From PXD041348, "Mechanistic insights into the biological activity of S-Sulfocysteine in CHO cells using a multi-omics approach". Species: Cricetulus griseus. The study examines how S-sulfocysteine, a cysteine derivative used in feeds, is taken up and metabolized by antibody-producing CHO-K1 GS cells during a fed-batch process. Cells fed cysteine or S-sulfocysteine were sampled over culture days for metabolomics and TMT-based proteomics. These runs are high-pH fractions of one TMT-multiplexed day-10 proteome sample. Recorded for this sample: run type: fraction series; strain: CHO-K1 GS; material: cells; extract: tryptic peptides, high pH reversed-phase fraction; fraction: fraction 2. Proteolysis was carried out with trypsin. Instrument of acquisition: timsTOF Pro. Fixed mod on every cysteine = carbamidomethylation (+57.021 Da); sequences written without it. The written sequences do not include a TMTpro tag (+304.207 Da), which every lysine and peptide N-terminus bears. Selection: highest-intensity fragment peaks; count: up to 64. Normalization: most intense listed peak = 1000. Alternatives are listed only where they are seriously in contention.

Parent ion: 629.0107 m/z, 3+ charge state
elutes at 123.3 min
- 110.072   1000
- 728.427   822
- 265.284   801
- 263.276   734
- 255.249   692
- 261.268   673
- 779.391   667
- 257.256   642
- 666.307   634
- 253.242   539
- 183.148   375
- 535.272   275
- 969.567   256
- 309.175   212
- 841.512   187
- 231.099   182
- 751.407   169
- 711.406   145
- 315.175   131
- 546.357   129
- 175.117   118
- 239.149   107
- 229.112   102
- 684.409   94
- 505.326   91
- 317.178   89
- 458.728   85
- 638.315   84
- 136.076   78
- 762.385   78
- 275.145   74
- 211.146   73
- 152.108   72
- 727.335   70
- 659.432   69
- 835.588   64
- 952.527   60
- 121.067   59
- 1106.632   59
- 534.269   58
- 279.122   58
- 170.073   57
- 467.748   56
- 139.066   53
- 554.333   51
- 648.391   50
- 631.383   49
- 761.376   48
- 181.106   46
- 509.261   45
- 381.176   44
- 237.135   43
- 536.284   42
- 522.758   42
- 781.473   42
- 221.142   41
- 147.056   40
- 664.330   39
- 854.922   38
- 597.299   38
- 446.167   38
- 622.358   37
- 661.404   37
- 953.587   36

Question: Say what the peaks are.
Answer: [(175.117, "y1 +R"), (631.383, "y5"), (728.427, "y6 +P"), (841.512, "y7 +L"), (969.567, "y8 +Q"), (1106.632, "y9 +H"), (535.272, "b2 +DD"), (666.307, "b3 +M"), (779.391, "b4 +I"), (458.728, "b5²⁺ +H"), (522.758, "b6²⁺ +Q"), (711.406, "y6-NH3"), (761.376, "b4-H2O"), (638.315, "a3"), (110.072, "imm(H)")]

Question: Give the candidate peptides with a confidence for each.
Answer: DDMIHQLPLLTER, 99%